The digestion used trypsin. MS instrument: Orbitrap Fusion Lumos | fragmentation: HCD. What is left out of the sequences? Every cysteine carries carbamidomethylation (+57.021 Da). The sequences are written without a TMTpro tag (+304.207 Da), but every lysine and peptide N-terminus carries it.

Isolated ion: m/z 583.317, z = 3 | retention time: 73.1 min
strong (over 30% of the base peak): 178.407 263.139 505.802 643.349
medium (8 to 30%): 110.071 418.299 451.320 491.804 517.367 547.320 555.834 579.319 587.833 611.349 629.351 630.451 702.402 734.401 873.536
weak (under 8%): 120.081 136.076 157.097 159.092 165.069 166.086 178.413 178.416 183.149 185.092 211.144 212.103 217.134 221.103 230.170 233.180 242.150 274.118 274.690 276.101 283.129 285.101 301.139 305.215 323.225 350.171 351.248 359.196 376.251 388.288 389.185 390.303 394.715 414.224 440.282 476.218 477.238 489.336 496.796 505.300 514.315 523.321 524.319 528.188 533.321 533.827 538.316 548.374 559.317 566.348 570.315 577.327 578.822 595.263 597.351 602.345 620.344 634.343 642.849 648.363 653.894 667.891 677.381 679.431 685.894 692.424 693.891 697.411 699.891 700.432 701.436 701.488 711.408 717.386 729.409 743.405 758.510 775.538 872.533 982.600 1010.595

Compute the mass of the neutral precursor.
Subtract 1.00728 from the m/z and multiply the result by 3: 1746.929 Da.

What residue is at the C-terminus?
F = phenylalanine.

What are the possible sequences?
IVLAGDHM(+15.99)QLSPF
How sure: very high, 99%
Competing matches: none close

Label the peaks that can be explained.
m/z 110.071: immonium H
m/z 120.081: immonium F
m/z 157.097: SP-28 internal
m/z 166.086: y1
m/z 185.092: SP internal
m/z 242.150: QL internal
m/z 263.139: y2
m/z 276.101: M(+15.99)Q internal
m/z 285.101: HM(+15.99) internal
m/z 305.215: tag ion
m/z 350.171: y3
m/z 389.185: M(+15.99)QL internal
m/z 390.303: a1
m/z 418.299: b1
m/z 476.218: M(+15.99)QLS internal
m/z 496.796: b7-18^2
m/z 505.802: b7^2
m/z 517.367: b2
m/z 528.188: DHM(+15.99)Q internal
m/z 570.315: b8-18^2
m/z 579.319: b8^2
m/z 630.451: b3
m/z 634.343: b9-18^2
m/z 643.349: b9^2
m/z 699.891: b10^2
m/z 701.488: b4
m/z 734.401: b11-18^2
m/z 743.405: b11^2
m/z 758.510: b5
m/z 873.536: b6
m/z 982.600: a7
m/z 1010.595: b7

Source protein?
Probable helicase with zinc finger domain (HELZ, P42694), residues 817 to 829.

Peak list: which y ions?
y1, y2 and y3.

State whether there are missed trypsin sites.
No missed sites.

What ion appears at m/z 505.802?
That's b7^2 at m/z 505.802, in other words the first 7 residues (IVLAGDH), charge 2+.